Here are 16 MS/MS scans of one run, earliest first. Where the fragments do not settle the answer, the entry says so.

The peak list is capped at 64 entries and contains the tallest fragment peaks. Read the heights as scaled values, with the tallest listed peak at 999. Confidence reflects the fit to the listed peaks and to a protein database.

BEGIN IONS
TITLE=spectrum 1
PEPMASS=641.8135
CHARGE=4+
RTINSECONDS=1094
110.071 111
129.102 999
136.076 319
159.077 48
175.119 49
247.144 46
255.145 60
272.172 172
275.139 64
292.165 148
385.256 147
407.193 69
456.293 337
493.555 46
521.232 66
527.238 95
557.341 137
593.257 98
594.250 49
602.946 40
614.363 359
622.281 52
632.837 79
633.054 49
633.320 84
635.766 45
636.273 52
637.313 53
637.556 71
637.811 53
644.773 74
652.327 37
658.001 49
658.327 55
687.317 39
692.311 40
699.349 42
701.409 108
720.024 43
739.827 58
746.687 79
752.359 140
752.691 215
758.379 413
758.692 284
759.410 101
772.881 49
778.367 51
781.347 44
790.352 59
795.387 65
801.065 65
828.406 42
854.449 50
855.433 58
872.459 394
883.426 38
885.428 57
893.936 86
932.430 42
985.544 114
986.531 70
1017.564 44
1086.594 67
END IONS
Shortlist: {"YKDADGKNQFC(pam)HTLNGSGTALPR": "75%"}
Ion assignments:
  175.119 y1+
  272.172 y2+
  385.256 y3+
  456.293 y4+
  557.341 y5+
  614.363 y6+
  872.459 y9+
  985.544 y10+
  1086.594 y11+
  699.349 y13++
  772.881 y14++
  893.936 y16++
  658.001 y18+++
  720.024 y20+++
  801.065 y22+++
  292.165 b2+
  407.193 b3+
  593.257 b5+
  778.367 b7+
  739.827 b12++
  493.555 b12+++
  790.352 b13++
  527.238 b13+++
  602.946 b15+++
  932.430 b16++
  255.145 y2-NH3+
  854.449 y9-H2O+
  855.433 y9-NH3+
  828.406 y15-NH3++
  885.428 y16-NH3++
  275.139 b2-NH3+
  781.347 b13-H2O++
  637.313 precursor-H2O++++
  637.556 precursor-NH3++++
  159.077 int(GT)
  110.071 immonium H
  136.076 immonium Y
  637.811 precursor-NH3++++ iso1

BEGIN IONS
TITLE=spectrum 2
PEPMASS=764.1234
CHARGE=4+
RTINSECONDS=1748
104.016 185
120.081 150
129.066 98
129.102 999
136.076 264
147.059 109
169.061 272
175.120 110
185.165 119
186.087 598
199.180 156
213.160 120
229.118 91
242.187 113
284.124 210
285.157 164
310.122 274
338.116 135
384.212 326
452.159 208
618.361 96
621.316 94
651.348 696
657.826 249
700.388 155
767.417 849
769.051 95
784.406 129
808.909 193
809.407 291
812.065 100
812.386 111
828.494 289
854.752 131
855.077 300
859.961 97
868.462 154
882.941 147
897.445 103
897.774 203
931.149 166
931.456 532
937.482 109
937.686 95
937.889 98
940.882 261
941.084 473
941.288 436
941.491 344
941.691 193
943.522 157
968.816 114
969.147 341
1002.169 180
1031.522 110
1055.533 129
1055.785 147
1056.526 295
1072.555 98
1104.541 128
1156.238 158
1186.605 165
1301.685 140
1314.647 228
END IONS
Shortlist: {"C(pam)YNLASNSDRVNFIAPADYTPGSHLTR": "40%"}
Ion assignments:
  175.120 y1+
  767.417 y7+
  384.212 y7++
  868.462 y8+
  1031.522 y9+
  1314.647 y12+
  657.826 y12++
  338.116 b2+
  452.159 b3+
  1056.526 y19-H2O++
  147.059 a1+
  310.122 a2+
  284.124 int(PAD)
  120.081 immonium F
  136.076 immonium Y

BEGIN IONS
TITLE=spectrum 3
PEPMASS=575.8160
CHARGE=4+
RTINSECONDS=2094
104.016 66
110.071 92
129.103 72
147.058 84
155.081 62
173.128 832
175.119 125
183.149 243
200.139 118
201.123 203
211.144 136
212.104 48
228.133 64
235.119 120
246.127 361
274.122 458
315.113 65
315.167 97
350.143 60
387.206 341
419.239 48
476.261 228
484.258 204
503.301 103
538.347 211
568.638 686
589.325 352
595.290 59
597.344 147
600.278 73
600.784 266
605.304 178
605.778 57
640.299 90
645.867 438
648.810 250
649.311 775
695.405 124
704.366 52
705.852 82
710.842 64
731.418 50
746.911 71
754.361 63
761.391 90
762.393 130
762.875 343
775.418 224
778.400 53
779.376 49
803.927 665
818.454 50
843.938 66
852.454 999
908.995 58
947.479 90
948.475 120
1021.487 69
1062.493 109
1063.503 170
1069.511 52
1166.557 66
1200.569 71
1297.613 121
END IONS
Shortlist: {"C(pam)VIPLPGGCVIGDRPVDLHIR": "70%"}
Ion assignments:
  175.119 y1+
  538.347 y4+
  503.301 y8++
  589.325 y10++
  645.867 y11++
  695.405 y12++
  746.911 y13++
  775.418 y14++
  803.927 y15++
  852.454 y16++
  568.638 y16+++
  908.995 y17++
  274.122 b2+
  387.206 b3+
  484.258 b4+
  597.344 b5+
  843.938 y16-NH3++
  147.058 a1+
  246.127 a2+
  155.081 int(PG)
  183.149 int(IP-CO)
  211.144 int(IP)
  212.104 int(PGG)
  315.113 int(PGGC)
  110.071 immonium H

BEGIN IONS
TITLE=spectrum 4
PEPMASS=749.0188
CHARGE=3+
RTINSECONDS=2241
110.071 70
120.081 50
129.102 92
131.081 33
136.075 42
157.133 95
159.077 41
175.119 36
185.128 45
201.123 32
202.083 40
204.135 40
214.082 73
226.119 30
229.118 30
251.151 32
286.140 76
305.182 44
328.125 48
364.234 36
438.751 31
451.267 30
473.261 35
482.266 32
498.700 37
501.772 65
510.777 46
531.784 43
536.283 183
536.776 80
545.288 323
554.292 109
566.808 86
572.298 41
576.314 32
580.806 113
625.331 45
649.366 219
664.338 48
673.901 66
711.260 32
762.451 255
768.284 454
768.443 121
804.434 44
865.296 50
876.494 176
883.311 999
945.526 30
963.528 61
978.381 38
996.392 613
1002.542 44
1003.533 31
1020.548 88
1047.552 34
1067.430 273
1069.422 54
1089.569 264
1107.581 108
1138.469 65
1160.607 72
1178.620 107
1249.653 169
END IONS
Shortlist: {"DGIIHLINSGSAALDGCM(ox)ACT(-h2o)GK": "40%"}
Ion assignments:
  204.135 y2+
  711.260 y7+
  768.284 y8+
  883.311 y9+
  996.392 y10+
  498.700 y10++
  1067.430 y11+
  1138.469 y12+
  286.140 b3+
  536.283 b5+
  649.366 b6+
  762.451 b7+
  876.494 b8+
  438.751 b8++
  963.528 b9+
  482.266 b9++
  1020.548 b10+
  510.777 b10++
  1107.581 b11+
  554.292 b11++
  1178.620 b12+
  1249.653 b13+
  625.331 b13++
  129.102 y1-H2O+
  865.296 y9-H2O+
  978.381 y10-H2O+
  473.261 b9-H2O++
  1002.542 b10-H2O+
  501.772 b10-H2O++
  1089.569 b11-H2O+
  545.288 b11-H2O++
  1160.607 b12-H2O+
  580.806 b12-H2O++
  131.081 int(SA-CO)
  157.133 int(AL-CO)
  159.077 int(SA)
  185.128 int(AL)
  201.123 int(LD-CO)
  202.083 int(NS)
  229.118 int(LD)
  251.151 int(IH)
  364.234 int(IIH)
  110.071 immonium H

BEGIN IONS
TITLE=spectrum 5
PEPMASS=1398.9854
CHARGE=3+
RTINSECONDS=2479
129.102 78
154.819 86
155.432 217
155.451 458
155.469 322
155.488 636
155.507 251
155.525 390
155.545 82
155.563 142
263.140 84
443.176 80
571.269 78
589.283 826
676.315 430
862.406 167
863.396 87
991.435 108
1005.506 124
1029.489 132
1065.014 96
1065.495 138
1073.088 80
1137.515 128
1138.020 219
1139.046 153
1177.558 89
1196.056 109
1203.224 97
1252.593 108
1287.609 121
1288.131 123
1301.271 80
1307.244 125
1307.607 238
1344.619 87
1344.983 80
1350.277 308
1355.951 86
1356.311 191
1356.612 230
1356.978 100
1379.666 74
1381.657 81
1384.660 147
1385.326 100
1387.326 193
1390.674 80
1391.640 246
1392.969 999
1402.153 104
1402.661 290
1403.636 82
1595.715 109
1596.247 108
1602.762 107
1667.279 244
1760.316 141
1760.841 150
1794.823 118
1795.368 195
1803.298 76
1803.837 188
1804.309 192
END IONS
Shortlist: {"ETASFEALRPSSDMVGLEHAFN(deam)LATRENEEWSPSEEK": "80%"}
Ion assignments:
  589.283 y5+
  676.315 y6+
  862.406 y7+
  991.435 y8+
  1138.020 y19++
  1287.609 y22++
  1402.661 y24++
  1595.715 y28++
  1005.506 b9+
  1391.640 b13+
  1029.489 b19++
  1065.014 b20++
  1196.056 b22++
  1252.593 b23++
  1288.131 b24++
  1602.762 b29++
  1667.279 b30++
  1760.316 b31++
  1803.837 b32++
  129.102 y1-H2O+
  571.269 y5-H2O+
  1794.823 b32-H2O++
  1392.969 precursor-H2O+++
  443.176 int(PSEE)

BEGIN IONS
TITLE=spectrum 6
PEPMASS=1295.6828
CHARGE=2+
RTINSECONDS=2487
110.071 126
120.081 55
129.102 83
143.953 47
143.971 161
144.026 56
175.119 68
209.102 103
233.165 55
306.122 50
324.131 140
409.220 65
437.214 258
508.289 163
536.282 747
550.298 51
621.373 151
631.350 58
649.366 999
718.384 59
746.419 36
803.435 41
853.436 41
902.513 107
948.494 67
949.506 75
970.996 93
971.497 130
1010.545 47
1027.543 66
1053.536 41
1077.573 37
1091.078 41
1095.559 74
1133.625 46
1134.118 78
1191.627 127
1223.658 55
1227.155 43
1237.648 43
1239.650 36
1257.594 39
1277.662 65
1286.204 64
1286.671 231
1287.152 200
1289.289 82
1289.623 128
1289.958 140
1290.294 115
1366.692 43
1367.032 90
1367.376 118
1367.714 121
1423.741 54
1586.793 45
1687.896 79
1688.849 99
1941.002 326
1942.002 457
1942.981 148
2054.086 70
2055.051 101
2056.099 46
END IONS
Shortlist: {"HADLVLPGVTYAEKFGTMINVTGR selected as M+1": "99%"}
Monoisotopic mass: 2588.3421 Da | Cleavages seen: 15 of 23
Ion assignments:
  175.119 y1+
  948.494 y9+
  1095.559 y10+
  1223.658 y11+
  1423.741 y13+
  1586.793 y14+
  1941.002 y18+
  970.996 y18++
  2054.086 y19+
  1027.543 y19++
  1133.625 y21++
  209.102 b2+
  324.131 b3+
  437.214 b4+
  536.282 b5+
  649.366 b6+
  746.419 b7+
  803.435 b8+
  902.513 b9+
  1237.648 b12+
  1366.692 b13+
  306.122 b3-H2O+
  631.350 b6-H2O+
  409.220 a4+
  508.289 a5+
  621.373 a6+
  1286.671 precursor-NH3++
  110.071 immonium H
  120.081 immonium F
  949.506 y9+ iso1
  971.497 y18++ iso1
  1134.118 y21++ iso1
  1942.002 y18+ iso1

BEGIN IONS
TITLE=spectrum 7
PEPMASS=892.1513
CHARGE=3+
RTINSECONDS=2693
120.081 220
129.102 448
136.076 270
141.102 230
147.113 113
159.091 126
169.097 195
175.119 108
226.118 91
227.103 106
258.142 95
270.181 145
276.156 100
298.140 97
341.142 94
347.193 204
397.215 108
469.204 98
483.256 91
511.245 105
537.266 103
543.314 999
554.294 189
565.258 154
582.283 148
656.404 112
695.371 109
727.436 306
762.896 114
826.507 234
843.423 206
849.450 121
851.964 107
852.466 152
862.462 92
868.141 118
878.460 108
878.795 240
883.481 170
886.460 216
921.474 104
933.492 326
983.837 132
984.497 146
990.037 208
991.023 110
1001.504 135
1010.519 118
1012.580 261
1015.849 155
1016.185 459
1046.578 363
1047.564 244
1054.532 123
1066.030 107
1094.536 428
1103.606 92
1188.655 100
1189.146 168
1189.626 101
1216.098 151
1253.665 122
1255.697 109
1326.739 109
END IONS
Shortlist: {"APENGILLYGGYVADKWVAIPVAEK selected as M+1": "99%"}
Monoisotopic mass: 2672.4214 Da | Cleavages seen: 18 of 24
Ion assignments:
  147.113 y1+
  276.156 y2+
  347.193 y3+
  543.314 y5+
  656.404 y6+
  727.436 y7+
  826.507 y8+
  1012.580 y9+
  1255.697 y11+
  1326.739 y12+
  851.964 y16++
  933.492 y17++
  990.037 y18++
  1046.578 y19++
  1188.655 y22++
  868.141 y24+++
  169.097 b2+
  298.140 b3+
  469.204 b5+
  582.283 b6+
  695.371 b7+
  129.102 y1-H2O+
  258.142 y2-H2O+
  565.258 b6-NH3+
  1010.519 b10-H2O+
  141.102 a2+
  554.294 a6+
  227.103 int(PE)
  136.076 immonium Y
  159.091 immonium W
  852.466 y16++ iso1
  1189.146 y22++ iso1

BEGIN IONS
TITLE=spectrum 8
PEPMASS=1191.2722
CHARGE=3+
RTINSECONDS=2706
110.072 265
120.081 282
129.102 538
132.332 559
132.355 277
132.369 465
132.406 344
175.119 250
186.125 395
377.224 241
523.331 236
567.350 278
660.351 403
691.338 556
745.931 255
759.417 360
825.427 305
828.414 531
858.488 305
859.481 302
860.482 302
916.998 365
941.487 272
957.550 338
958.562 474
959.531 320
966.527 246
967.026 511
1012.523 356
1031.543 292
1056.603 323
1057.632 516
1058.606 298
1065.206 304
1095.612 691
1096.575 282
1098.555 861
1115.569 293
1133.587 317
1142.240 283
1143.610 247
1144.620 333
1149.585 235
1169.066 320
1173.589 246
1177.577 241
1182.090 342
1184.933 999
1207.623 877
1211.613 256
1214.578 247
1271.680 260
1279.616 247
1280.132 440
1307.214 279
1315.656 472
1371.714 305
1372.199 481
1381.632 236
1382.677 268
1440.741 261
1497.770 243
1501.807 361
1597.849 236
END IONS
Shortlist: {"GRPVIYKLTDSFLVEN(deam)VEEGCAHAIHNAEVMK selected as M+1": "65%", "GRPVIYKLTDSFLVENVEEGCAHAIHNAEVMK selected as M+2": "10%", "GRPVIYKLTDSFLVENVEEGCAHALHNAEVMK selected as M+2": "10%"}
Ion assignments, taking the likeliest candidate:
  377.224 y3+
  691.338 y6+
  828.414 y7+
  941.487 y8+
  1012.523 y9+
  1149.585 y10+
  1214.578 y22++
  523.331 b5+
  745.931 b13++
  967.026 b17++
  1031.543 b18++
  1211.613 b22++
  1280.132 b23++
  1315.656 b24++
  1372.199 b25++
  1440.741 b26++
  1497.770 b27++
  129.102 y1-H2O+
  1115.569 b20-H2O++
  1184.933 precursor-H2O+++
  110.072 immonium H
  120.081 immonium F

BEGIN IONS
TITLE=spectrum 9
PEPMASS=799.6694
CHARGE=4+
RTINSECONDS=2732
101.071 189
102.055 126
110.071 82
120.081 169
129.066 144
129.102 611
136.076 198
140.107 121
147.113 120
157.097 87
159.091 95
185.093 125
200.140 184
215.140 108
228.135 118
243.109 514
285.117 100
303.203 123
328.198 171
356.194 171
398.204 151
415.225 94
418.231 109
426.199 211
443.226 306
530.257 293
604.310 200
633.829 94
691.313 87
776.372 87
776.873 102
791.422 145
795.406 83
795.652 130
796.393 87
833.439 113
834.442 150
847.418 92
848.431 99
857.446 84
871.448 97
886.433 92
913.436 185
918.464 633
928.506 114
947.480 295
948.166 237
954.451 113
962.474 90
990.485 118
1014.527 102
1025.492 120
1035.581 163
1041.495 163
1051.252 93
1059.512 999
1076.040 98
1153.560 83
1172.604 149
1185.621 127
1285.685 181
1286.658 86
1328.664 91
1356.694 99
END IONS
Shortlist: {"GANLSPSAQNDLEVAKIMALIPDKDWN(deam)GVK": "98%"}
Monoisotopic mass: 3194.6282 Da | Cleavages seen: 18 of 29
Ion assignments:
  147.113 y1+
  303.203 y3+
  418.231 y4+
  604.310 y5+
  847.418 y7+
  962.474 y8+
  1059.512 y9+
  530.257 y9++
  1172.604 y10+
  1285.685 y11+
  1356.694 y12+
  1014.527 y18++
  1185.621 y21++
  833.439 y22+++
  1328.664 y24++
  918.464 y25+++
  947.480 y26+++
  129.066 b2+
  243.109 b3+
  356.194 b4+
  443.226 b5+
  129.102 y1-H2O+
  1041.495 y9-H2O+
  426.199 b5-NH3+
  101.071 a2+
  328.198 a4+
  795.406 precursor-NH3++++
  157.097 int(GV)
  185.093 int(SP)
  200.140 int(AK)
  228.135 int(NL)
  102.055 immonium E
  159.091 immonium W
  795.652 precursor-NH3++++ iso1

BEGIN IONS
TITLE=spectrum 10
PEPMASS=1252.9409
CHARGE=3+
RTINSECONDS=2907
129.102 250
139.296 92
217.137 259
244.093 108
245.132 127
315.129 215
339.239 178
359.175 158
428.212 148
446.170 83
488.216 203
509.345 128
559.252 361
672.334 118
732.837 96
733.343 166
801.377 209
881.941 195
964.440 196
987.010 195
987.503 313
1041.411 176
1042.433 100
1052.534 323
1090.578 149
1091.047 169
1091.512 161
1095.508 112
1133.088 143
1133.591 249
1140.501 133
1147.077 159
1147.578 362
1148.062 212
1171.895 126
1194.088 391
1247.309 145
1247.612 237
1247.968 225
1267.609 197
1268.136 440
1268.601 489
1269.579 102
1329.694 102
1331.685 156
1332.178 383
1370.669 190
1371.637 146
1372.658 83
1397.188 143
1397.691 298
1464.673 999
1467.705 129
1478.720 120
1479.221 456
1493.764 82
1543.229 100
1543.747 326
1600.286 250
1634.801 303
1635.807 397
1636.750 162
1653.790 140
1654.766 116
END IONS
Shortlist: {"MINEALEYMKFPADMPLKGLP(ox)VQVCFVGS(-h2o)CTNGR": "40%"}
Ion assignments:
  1464.673 y14+
  732.837 y14++
  1634.801 y16+
  881.941 y17++
  987.010 y19++
  1052.534 y20++
  1194.088 y23++
  1267.609 y24++
  1331.685 y25++
  1397.188 y26++
  1478.720 y27++
  1543.229 y28++
  245.132 b2+
  359.175 b3+
  488.216 b4+
  559.252 b5+
  672.334 b6+
  801.377 b7+
  964.440 b8+
  1370.669 b11+
  1467.705 b12+
  1653.790 b14+
  1147.077 b20++
  1636.750 b14-NH3+
  217.137 a2+
  244.093 int(NE)
  315.129 int(NEA)
  339.239 int(PLK)
  428.212 int(INEA)
  509.345 int(PLKGL)
  733.343 y14++ iso1
  987.503 y19++ iso1
  1147.578 b20++ iso1
  1332.178 y25++ iso1
  1397.691 y26++ iso1
  1635.807 y16+ iso1

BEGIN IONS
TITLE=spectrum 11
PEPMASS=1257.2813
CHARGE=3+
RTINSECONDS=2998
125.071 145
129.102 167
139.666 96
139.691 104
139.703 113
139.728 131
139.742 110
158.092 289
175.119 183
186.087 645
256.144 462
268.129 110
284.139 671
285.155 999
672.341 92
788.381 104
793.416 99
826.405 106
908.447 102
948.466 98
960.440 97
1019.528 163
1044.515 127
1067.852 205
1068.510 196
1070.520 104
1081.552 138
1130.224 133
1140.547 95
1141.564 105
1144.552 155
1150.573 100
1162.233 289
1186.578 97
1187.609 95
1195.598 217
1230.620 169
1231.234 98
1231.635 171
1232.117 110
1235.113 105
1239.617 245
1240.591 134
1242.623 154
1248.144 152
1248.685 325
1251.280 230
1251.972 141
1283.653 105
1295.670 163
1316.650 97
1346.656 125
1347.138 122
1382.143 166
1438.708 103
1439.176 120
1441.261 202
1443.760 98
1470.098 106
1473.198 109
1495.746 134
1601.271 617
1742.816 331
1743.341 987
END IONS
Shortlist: {"NAVPWPDILADYSLMSTPGKGWSAAWQSYSGEKR selected as M+1": "60%"}
Ion assignments:
  175.119 y1+
  826.405 y7+
  1140.547 y9+
  1382.143 y25++
  1438.708 y26++
  1601.271 y29++
  1742.816 y31++
  1162.233 y31+++
  186.087 b2+
  285.155 b3+
  268.129 b3-NH3+
  1070.520 b20-NH3++
  1235.113 b23-H2O++
  158.092 a2+
  1251.280 precursor-NH3+++

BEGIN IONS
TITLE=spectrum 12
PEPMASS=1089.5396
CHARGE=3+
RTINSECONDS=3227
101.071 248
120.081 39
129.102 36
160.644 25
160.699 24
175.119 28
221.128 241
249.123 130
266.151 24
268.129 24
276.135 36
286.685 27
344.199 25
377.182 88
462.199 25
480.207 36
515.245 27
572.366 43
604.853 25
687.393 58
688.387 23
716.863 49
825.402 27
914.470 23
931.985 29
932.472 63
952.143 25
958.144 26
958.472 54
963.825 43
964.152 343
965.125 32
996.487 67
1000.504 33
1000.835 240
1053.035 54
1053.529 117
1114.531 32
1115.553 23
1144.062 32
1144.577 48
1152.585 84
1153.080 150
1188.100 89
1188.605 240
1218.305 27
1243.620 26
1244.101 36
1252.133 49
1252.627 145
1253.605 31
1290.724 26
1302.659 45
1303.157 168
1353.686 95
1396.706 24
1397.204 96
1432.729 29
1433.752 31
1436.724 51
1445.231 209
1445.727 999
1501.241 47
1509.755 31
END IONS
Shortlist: {"TFQPSTTQAQALETLTDSMAEVLDDRQLR selected as M+1": "70%", "TFQPSTTQ(deam)AQALETLTDSMAEVLDDRQLR": "15%"}
Ion assignments, taking the likeliest candidate:
  175.119 y1+
  572.366 y4+
  286.685 y4++
  687.393 y5+
  344.199 y5++
  1432.729 y12+
  716.863 y12++
  931.985 y16++
  996.487 y17++
  1053.035 y18++
  1152.585 y20++
  1188.100 y21++
  1252.133 y22++
  1302.659 y23++
  1396.706 y25++
  1445.231 y26++
  249.123 b2+
  377.182 b3+
  1144.062 y20-NH3++
  1243.620 y22-NH3++
  1436.724 y26-NH3++
  221.128 a2+
  515.245 int(PSTTQ)
  101.071 immonium Q
  120.081 immonium F
  1053.529 y18++ iso1
  1153.080 y20++ iso1
  1188.605 y21++ iso1
  1252.627 y22++ iso1
  1303.157 y23++ iso1
  1397.204 y25++ iso1
  1445.727 y26++ iso1

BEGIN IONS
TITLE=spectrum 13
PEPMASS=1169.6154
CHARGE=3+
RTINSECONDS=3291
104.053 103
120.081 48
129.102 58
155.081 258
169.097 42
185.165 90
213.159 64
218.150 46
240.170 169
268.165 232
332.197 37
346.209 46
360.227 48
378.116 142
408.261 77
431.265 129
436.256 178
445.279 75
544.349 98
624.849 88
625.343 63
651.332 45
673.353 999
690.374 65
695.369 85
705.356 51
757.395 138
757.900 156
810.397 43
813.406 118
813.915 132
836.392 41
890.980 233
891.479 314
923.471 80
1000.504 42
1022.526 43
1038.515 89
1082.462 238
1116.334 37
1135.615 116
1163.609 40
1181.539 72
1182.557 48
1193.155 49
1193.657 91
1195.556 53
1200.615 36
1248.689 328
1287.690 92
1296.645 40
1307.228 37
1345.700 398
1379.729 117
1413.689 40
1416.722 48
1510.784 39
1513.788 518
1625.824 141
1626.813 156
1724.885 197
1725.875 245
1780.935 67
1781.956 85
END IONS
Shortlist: {"VLFALPEHDLLMMDVPGLPAPPIDLDSYVQAK selected as M+2": "99%"}
Monoisotopic mass: 3503.8084 Da | Cleavages seen: 21 of 31
Ion assignments:
  218.150 y2+
  346.209 y3+
  445.279 y4+
  695.369 y6+
  810.397 y7+
  923.471 y8+
  1038.515 y9+
  1345.700 y12+
  673.353 y12++
  1416.722 y13+
  1513.788 y14+
  757.395 y14++
  1780.935 y17+
  890.980 y17++
  213.159 b2+
  360.227 b3+
  431.265 b4+
  544.349 b5+
  1022.526 b9+
  1135.615 b10+
  1248.689 b11+
  624.849 b11++
  1379.729 b12+
  690.374 b12++
  1510.784 b13+
  1625.824 b14+
  813.406 b14++
  1724.885 b15+
  129.102 y1-H2O+
  185.165 a2+
  155.081 int(PG)
  169.097 int(PA)
  268.165 int(PGL)
  332.197 int(LFA)
  378.116 int(MMD)
  436.256 int(PGLPA)
  651.332 int(PPIDLD)
  705.356 int(PEHDLL)
  104.053 immonium M
  120.081 immonium F
  757.900 y14++ iso1
  813.915 b14++ iso1
  891.479 y17++ iso1
  1725.875 b15+ iso1

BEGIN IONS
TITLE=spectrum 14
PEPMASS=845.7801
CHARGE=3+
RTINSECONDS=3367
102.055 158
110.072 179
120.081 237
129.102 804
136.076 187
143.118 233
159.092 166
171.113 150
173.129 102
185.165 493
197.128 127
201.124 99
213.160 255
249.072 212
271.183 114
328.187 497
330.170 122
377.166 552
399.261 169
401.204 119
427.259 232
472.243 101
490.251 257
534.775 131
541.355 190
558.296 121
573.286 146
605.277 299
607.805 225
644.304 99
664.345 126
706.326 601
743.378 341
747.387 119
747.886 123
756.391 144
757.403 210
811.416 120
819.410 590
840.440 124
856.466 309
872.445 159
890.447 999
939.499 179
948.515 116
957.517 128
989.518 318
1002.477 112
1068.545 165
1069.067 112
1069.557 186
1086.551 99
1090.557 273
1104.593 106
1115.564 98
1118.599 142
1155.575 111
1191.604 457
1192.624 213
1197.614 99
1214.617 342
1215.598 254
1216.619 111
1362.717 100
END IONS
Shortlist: {"VIDVM(ox)NALTEAGITTVALTDLKDD selected as M+1": "90%"}
Monoisotopic mass: 2533.2833 Da | Cleavages seen: 13 of 23
Ion assignments:
  249.072 y2+
  377.166 y3+
  490.251 y4+
  605.277 y5+
  706.326 y6+
  819.410 y7+
  890.447 y8+
  989.518 y9+
  1090.557 y10+
  1191.604 y11+
  213.160 b2+
  328.187 b3+
  427.259 b4+
  472.243 y4-H2O+
  401.204 y7-H2O++
  1155.575 b11-H2O+
  1192.624 b23-NH3++
  185.165 a2+
  399.261 a4+
  143.118 int(GI-CO)
  171.113 int(GI)
  173.129 int(TV-CO)
  201.124 int(TV)
  102.055 immonium E

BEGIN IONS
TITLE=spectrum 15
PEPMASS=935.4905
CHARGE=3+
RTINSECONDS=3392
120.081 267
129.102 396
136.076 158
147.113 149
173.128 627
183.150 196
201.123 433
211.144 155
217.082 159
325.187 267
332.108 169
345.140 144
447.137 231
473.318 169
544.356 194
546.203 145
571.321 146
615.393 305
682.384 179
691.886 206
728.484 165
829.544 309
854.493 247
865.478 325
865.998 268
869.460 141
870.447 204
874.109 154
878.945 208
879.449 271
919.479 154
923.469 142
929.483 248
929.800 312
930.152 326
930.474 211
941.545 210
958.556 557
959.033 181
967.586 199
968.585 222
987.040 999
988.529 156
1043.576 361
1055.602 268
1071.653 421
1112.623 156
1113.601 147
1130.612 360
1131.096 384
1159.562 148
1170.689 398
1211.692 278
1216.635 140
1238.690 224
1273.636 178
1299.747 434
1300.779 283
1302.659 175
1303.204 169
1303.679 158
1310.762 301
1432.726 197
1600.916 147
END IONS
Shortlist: {"SITDQC(pam)IGWETTVEVLETLAAAVRK": "75%"}
Ion assignments:
  147.113 y1+
  473.318 y4+
  544.356 y5+
  615.393 y6+
  728.484 y7+
  958.556 y9+
  1071.653 y10+
  1299.747 y12+
  1600.916 y15+
  865.478 y16++
  987.040 y18++
  1043.576 y19++
  1130.612 y20++
  1302.659 y23++
  201.123 b2+
  129.102 y1-H2O+
  941.545 y9-NH3+
  173.128 a2+
  929.483 precursor-H2O+++
  929.800 precursor-NH3+++
  217.082 int(TD)
  345.140 int(TDQ)

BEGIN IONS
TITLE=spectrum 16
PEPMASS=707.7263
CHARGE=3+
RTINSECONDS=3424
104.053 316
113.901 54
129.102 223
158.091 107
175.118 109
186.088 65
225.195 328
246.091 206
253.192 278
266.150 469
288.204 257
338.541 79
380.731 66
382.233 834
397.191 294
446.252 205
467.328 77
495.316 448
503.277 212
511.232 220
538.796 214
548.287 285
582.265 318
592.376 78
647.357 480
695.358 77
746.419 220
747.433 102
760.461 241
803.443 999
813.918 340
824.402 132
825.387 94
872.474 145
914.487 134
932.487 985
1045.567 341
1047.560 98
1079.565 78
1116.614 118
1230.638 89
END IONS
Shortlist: {"(+26)-LLEIPPAMNALEGVVMELR": "85%"}
Monoisotopic mass: 2120.1374 Da | Cleavages seen: 15 of 18
Ion assignments:
  175.118 y1+
  288.204 y2+
  548.287 y4+
  647.357 y5+
  746.419 y6+
  803.443 y7+
  932.487 y8+
  1045.567 y9+
  1116.614 y10+
  1230.638 y11+
  813.918 y15++
  253.192 b2+
  382.233 b3+
  495.316 b4+
  592.376 b5+
  760.461 b7+
  158.091 y1-NH3+
  914.487 y8-H2O+
  225.195 a2+
  186.088 int(NA)
  246.091 int(MN)
  266.150 int(PPA)
  397.191 int(PPAM)
  511.232 int(PPAMN)
  104.053 immonium M

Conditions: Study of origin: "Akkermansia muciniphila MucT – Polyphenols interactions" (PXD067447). The sample analysed here came from Akkermansia muciniphila ATCC BAA-835. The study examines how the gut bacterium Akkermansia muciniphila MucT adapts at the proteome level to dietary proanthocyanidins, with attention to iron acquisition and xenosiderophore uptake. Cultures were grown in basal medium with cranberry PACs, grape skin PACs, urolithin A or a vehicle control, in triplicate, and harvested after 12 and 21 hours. Sample details: strain: MucT (ATCC BAA-835); material: cells; medium: basal medium; treatment: vehicle control; time: 21 h. Digestion: trypsin. MS instrument: Orbitrap Exploris 480 | fragmentation: HCD.